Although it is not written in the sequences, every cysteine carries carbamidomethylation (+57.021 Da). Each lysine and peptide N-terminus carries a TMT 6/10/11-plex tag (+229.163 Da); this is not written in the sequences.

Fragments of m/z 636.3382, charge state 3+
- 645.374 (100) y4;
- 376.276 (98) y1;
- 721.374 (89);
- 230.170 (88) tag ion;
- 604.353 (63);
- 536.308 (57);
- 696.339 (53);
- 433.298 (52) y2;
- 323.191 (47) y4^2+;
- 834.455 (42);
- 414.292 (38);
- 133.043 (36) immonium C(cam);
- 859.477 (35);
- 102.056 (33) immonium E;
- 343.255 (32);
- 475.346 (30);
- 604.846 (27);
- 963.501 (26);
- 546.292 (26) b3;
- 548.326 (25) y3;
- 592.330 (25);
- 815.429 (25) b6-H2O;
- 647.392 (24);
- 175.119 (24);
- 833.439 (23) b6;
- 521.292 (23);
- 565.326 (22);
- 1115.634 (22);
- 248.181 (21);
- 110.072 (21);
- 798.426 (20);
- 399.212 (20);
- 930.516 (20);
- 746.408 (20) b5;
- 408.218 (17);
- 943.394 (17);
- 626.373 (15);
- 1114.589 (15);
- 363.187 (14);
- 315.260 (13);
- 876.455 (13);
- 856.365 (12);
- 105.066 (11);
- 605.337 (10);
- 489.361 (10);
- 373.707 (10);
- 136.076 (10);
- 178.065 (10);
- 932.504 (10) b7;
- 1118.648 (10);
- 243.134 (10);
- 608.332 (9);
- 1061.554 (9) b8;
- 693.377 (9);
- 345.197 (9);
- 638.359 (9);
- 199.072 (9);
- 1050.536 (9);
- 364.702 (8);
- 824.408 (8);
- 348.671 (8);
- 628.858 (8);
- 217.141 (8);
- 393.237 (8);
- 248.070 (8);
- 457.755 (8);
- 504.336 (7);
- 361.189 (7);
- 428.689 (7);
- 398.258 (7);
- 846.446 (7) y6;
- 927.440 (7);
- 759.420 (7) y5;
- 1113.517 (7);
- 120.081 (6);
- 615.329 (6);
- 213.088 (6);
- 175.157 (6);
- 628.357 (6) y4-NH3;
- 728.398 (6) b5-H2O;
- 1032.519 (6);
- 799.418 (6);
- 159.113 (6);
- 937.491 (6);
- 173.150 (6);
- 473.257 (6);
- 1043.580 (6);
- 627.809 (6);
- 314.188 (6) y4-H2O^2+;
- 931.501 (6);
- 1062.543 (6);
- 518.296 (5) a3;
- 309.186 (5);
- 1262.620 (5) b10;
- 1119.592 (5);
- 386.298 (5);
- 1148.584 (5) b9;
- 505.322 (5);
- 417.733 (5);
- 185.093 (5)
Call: GCVVTSVESNPDGK [almost certain, 99%]
Modified residues: only the fixed ones
Elemental formula: C74[13C]8H137N19[15N]2O28S
Calculated monoisotopic mass: 1905.9872 Da
Share of listed intensity explained: 35%
Bond coverage: 10 of 13
From protein: Pleckstrin (Plek, Q4KM33)
Organism: Rattus norvegicus
Residues the ladder does not order: G1-V3, V4-T5
Apparently also in the isolation window: LAPDGDVK, charge 2, m/z 636.88; its peaks: b2 414.29, y2 475.35, b4 626.37, y4 647.39, b6 798.43, y6 859.48, y7 930.52

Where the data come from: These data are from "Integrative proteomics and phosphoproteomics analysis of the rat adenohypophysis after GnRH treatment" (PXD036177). Organism(s): Rattus norvegicus. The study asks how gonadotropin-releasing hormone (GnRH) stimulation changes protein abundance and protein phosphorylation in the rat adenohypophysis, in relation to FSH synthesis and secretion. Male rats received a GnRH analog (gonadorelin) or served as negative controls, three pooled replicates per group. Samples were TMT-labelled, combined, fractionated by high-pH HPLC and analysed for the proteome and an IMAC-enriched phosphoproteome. Recorded for this sample: material: adenohypophysis; multiplexed conditions: negative control and GnRH (gonadorelin) treated. Digestion of the proteins employed trypsin. MS/MS on Q Exactive HF, fragmentation by HCD.